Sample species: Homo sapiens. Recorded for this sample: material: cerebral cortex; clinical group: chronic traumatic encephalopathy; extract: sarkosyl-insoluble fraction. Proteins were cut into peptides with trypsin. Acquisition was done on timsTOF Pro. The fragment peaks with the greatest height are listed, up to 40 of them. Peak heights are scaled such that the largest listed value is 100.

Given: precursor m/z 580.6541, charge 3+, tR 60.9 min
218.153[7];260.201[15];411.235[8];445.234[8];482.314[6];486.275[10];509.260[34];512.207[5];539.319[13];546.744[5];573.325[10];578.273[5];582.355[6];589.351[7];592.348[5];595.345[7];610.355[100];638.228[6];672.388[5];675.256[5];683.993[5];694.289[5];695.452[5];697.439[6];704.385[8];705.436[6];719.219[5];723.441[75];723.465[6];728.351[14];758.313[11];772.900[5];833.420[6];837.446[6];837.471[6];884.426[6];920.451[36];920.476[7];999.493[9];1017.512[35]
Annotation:
y2+ 260.201
y5+ 589.351
y6+ 704.385
y7+ 833.420
y8+ 920.451
y9+ 1017.512
y9++ 509.260
b5+ 539.319
b6+ 610.355
b7+ 723.441
y9-H2O+ 999.493
b6-H2O+ 592.348
b7-H2O+ 705.436
internal-PLEAAL 595.345
Candidate: KPLEAALPSEDLTDLK
Confidence in the match: secure, 99%
Calculated monoisotopic mass: 1738.9353 Da
Mass error: +3.0 ppm
Species: Homo sapiens
Precursor neutral mass: 1738.940 Da
Stretches of unproven order: K1-A5, L12-D14, L15-K16